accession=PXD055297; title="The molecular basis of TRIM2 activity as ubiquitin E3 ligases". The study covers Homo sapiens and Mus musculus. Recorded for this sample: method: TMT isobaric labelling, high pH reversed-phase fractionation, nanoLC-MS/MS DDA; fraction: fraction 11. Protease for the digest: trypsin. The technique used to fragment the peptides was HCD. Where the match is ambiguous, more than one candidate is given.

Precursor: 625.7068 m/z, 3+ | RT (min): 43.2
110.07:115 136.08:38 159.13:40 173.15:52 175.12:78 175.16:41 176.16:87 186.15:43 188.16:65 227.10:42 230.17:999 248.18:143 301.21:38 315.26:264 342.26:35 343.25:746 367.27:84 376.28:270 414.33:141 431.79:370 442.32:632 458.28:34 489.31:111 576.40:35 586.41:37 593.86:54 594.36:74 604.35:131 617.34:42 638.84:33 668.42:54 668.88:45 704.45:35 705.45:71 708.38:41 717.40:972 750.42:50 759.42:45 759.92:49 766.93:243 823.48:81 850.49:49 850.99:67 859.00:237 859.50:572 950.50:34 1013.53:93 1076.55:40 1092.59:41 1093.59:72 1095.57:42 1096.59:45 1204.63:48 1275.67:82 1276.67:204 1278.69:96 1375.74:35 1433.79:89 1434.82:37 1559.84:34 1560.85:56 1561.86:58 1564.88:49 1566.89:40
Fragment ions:
  376.28 y(1)+ +K[TMT6plex]
  367.27 y(2)++ +K[TMT6plex]
  431.79 y(3)++ +E
  489.31 y(4)++ +D
  604.35 y(6)++ +TE
  668.88 y(7)++ +E
  1433.79 y(8)+ +P
  717.40 y(8)++
  766.93 y(9)++ +V
  343.25 b(1)+ +[TMT6plex]-L
  442.32 b(2)+ +V
  668.42 b(4)+ +PE
  1013.53 b(7)+ +TED
  750.42 b(9)++ +EK[TMT6plex]
  315.26 a(1)+
  414.33 a(2)+
  227.10 internal PE
  230.17 tag ion
Proposed sequence: [TMT6plex]-LVPETEDEK[TMT6plex]K[TMT6plex], probability 99%
Modifications: a TMT 6/10/11-plex tag on the N-terminus, a TMT 6/10/11-plex tag on K9 and a TMT 6/10/11-plex tag on K10
Molecular formula: C75[13C]12H146N15[15N]3O26
Monoisotopic mass: 1874.0969 Da
Precursor mass error: +0.9 ppm
Matched intensity: 61%
Bond coverage: 8 of 9
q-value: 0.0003
Observed mass: 1874.099 Da
Peptide ends: one end was not made by the enzyme
Stretches of unproven order: T5-E6